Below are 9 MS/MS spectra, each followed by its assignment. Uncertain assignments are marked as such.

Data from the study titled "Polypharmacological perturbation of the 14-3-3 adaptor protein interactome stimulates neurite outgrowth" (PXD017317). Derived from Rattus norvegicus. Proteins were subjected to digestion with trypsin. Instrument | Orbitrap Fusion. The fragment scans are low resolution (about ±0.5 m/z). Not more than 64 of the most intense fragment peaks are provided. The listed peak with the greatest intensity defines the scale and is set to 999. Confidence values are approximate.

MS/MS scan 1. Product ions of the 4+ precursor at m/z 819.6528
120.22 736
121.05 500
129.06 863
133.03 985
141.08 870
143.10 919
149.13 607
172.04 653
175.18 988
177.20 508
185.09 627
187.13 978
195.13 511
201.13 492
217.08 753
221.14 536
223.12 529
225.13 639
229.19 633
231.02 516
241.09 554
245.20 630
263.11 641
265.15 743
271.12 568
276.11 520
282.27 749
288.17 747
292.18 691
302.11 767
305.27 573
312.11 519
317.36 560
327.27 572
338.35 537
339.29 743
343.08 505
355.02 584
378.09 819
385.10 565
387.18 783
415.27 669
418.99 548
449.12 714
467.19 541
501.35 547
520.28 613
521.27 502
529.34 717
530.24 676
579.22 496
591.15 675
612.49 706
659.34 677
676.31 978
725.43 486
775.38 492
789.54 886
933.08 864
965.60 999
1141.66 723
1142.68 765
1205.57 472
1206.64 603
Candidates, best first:
- AAFDDAIAELDTLSEESYKDSTLIM[Oxidation]QLLR as its M+1 isotope (prob. 0.40)
Peak labels:
175.18,y1
288.17,y2
529.34,y4
676.31,y5
789.54,y6
1205.57,y10
143.10,b2
520.28,b5
591.15,b6
775.38,b8
120.22,Imm-F

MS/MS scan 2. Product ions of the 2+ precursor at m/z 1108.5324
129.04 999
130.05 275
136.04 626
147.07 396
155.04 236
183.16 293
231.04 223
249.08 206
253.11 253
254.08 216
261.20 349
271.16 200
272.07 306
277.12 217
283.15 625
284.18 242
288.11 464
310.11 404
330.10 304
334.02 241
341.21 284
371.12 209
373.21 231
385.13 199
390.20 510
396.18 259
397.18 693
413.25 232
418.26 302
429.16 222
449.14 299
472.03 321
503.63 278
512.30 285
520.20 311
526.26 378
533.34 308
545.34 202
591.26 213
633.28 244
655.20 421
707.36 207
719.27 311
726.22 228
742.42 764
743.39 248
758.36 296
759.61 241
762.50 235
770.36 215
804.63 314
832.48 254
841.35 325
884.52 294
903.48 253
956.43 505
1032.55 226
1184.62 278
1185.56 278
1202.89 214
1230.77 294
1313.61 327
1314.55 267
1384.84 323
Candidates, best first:
- KAAFDDAIAELDTLSEESYK (prob. 0.99)
Peak labels:
147.07,y1
310.11,y2
397.18,y3
526.26,y4
655.20,y5
742.42,y6
956.43,y8
1184.62,y10
1313.61,y11
271.16,b3
418.26,b4
533.34,b5
719.27,b7
832.48,b8
903.48,b9
1032.55,b10
129.04,y1-H2O
183.16,b2-NH3
253.11,b3-H2O
390.20,a4
136.04,Imm-Y
743.39,y6 isotope
1314.55,y11 isotope

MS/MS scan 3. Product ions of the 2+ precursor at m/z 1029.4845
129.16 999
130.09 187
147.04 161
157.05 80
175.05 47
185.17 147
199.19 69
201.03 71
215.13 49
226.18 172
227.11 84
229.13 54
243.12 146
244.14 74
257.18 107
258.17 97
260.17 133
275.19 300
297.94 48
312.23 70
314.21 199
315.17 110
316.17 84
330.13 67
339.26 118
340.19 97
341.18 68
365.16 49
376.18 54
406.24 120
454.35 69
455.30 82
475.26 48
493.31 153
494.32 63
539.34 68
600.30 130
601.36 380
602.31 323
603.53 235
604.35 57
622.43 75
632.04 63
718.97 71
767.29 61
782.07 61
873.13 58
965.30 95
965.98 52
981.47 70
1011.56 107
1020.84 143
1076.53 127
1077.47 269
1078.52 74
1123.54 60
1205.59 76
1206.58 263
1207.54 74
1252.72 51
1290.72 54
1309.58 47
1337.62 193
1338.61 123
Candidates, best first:
- LAEQ[Deamidated]AERYDEMVESMKK (prob. 0.80)
- LAEQAERYDEMVESMKK as its M+1 isotope (prob. 0.10)
The 1 Da shift has two readings: isotope or deamidation.
Peak labels under the best match:
147.04,y1
275.19,y2
406.24,y3
493.31,y4
622.43,y5
981.47,y8
873.13,y14(2+)
185.17,b2
314.21,b3
1077.47,b9
1206.58,b10
1337.62,b11
129.16,y1-H2O
257.18,y2-H2O
475.26,y4-H2O
157.05,a2
1309.58,a11
494.32,y4 isotope
1207.54,b10 isotope
1338.61,b11 isotope

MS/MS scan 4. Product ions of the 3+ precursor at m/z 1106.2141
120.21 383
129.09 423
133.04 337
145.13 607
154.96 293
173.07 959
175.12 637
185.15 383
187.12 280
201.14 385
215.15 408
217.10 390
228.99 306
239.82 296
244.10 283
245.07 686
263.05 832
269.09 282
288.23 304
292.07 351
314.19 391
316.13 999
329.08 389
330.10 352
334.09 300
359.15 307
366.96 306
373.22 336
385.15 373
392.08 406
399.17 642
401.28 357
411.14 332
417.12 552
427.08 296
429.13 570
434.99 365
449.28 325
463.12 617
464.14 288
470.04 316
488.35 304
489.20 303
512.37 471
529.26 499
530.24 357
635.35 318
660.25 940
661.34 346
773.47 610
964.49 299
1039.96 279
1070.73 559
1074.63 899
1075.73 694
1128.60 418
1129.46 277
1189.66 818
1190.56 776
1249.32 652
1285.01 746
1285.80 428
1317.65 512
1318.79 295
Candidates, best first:
- TAFDEAIAELDTLNEDSYKDSTLIMQLLR as its M+1 isotope (prob. 0.75)
- TAFDEAIAELDTLN[Deamidated]EDSYKDSTLIMQLLR (prob. 0.10)
Peak labels under the best match:
175.12,y1
288.23,y2
401.28,y3
529.26,y4
660.25,y5
773.47,y6
1074.63,y9
1189.66,y10
1317.65,y11
1070.73,y18(2+)
1249.32,y21(2+)
1285.01,y22(2+)
173.07,b2
635.35,b6
154.96,b2-H2O
417.12,b4-H2O
292.07,a3
120.21,Imm-F
661.34,y5 isotope
1075.73,y9 isotope
1190.56,y10 isotope
1318.79,y11 isotope

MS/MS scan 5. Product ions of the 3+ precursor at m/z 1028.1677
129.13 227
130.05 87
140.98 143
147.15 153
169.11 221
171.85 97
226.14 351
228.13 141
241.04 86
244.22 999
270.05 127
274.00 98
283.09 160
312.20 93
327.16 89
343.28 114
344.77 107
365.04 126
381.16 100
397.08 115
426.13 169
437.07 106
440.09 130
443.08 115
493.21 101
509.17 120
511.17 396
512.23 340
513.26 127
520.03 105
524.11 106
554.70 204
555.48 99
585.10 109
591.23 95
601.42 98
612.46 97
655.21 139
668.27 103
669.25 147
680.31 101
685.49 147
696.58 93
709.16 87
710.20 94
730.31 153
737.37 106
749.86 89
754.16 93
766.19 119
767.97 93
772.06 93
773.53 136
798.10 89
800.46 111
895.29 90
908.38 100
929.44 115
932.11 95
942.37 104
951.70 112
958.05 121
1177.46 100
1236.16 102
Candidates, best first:
- AIN[Deamidated]GSMGPATLNTSSLSEGGGGGGGPANGTPAVPK (prob. 0.45)
- AINGSMGPATLNTSSLSEGGGGGGGPANGTPAVPK as its M+1 isotope (prob. 0.40)
The 1 Da shift has two readings: isotope or deamidation.
Peak labels under the best match:
147.15,y1
244.22,y2
343.28,y3
511.17,y5
612.46,y6
669.25,y7
1177.46,y27(2+)
800.46,b9
895.29,b19(2+)
1236.16,b29(2+)
129.13,y1-H2O
226.14,y2-H2O
493.21,y5-H2O
283.09,b3-NH3
426.13,b5-H2O

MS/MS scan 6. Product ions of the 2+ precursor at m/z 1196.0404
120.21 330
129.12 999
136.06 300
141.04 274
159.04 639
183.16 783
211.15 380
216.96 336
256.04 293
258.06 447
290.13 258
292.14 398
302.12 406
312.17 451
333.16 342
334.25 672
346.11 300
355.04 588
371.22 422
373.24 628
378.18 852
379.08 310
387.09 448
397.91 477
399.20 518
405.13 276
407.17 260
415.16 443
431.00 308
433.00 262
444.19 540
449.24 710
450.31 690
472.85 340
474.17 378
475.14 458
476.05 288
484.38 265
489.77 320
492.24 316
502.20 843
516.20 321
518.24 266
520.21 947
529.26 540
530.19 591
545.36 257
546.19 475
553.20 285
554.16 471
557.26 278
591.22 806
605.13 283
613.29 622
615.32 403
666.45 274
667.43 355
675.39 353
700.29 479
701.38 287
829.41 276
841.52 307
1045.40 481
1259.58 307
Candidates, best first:
- AAFDDAIAELDTLSEESYKDST (prob. 0.99)
Peak labels:
613.29,y5
700.29,y6
829.41,y7
1045.40,y9
1259.58,y11
290.13,b3
405.13,b4
520.21,b5
591.22,b6
502.20,b5-H2O
492.24,a5
136.06,Imm-Y
701.38,y6 isotope

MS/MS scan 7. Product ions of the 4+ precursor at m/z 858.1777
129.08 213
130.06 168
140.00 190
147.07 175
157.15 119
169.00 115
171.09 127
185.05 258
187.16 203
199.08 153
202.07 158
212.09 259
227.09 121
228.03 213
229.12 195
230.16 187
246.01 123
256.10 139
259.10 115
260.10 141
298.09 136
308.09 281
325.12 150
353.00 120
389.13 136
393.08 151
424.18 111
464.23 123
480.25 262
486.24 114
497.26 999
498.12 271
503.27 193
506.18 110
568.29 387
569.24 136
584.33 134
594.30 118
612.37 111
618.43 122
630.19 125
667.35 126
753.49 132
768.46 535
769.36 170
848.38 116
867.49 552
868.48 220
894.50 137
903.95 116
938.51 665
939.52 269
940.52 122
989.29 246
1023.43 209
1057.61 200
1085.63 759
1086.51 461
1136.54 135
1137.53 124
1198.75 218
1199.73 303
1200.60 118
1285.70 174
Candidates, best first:
- QTIGNSC[Carbamidomethyl]GTIGLIHAVANNQDKLEFEDGSVLK as its M+1 isotope (prob. 0.40)
- QTIGN[Deamidated]SC[Carbamidomethyl]GTIGLIHAVANNQDKLEFEDGSVLK (prob. 0.25)
Peak labels under the best match:
147.07,y1
260.10,y2
503.27,y5
618.43,y6
894.50,y8
1023.43,y9
1136.54,y10
903.95,y16(2+)
989.29,y18(2+)
1057.61,y19(2+)
129.08,y1-H2O
212.09,b2-H2O
325.12,b3-H2O
497.26,b5-NH3
584.33,b6-NH3
202.07,a2
486.24,y5-NH3 or a5
498.12,b5-NH3 isotope

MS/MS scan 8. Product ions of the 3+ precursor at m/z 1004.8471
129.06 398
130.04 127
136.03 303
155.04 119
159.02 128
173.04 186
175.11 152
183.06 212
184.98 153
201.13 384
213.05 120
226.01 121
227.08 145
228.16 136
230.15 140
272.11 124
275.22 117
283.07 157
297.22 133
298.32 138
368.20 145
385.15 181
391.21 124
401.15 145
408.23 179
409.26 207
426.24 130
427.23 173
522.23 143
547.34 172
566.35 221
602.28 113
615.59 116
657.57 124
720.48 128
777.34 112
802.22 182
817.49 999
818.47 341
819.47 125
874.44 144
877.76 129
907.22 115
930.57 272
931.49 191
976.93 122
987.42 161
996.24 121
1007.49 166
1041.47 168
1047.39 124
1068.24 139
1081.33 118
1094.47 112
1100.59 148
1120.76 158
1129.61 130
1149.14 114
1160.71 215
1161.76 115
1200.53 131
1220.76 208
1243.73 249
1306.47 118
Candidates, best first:
- EAAENSLVAYKAASDIAM[Oxidation]TELPPTHPIR as its M+1 isotope (prob. 0.90)
Peak labels:
175.11,y1
385.15,y3
522.23,y4
720.48,y6
817.49,y7
409.26,y7(2+)
930.57,y8
1160.71,y10
1149.14,y21(2+)
1306.47,y24(2+)
201.13,b2
272.11,b3
401.15,b4
602.28,b6
976.93,b19(2+)
1041.47,b20(2+)
183.06,b2-H2O
173.04,a2
136.03,Imm-Y
818.47,y7 isotope
931.49,y8 isotope
1161.76,y10 isotope

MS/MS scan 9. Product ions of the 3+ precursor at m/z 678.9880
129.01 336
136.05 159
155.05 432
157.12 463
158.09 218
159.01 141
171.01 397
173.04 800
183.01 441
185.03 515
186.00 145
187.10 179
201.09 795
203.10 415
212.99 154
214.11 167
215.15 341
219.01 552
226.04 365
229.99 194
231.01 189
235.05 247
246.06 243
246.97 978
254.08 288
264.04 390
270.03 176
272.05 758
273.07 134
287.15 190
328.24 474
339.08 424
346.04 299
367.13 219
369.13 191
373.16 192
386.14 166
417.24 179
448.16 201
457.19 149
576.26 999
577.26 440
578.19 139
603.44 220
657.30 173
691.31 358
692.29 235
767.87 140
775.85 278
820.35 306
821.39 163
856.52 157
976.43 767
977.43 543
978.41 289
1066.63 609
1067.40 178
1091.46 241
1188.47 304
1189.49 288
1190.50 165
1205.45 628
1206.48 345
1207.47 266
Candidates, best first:
- EAALVDMVNDGVEDLRC[Carbamidomethyl]K as its M+1 isotope (prob. 0.50)
- EAALVDMVN[Deamidated]DGVEDLRC[Carbamidomethyl]K (prob. 0.20)
The 1 Da shift has two readings: isotope or deamidation.
Peak labels under the best match:
576.26,y4
691.31,y5
346.04,y5(2+)
820.35,y6
976.43,y8
1091.46,y9
1205.45,y10
603.44,y10(2+)
775.85,y13(2+)
201.09,b2
272.05,b3
129.01,y1-H2O
183.01,b2-H2O
254.08,b3-H2O
367.13,b4-H2O
173.04,a2
577.26,y4 isotope
821.39,y6 isotope
977.43,y8 isotope
1206.48,y10 isotope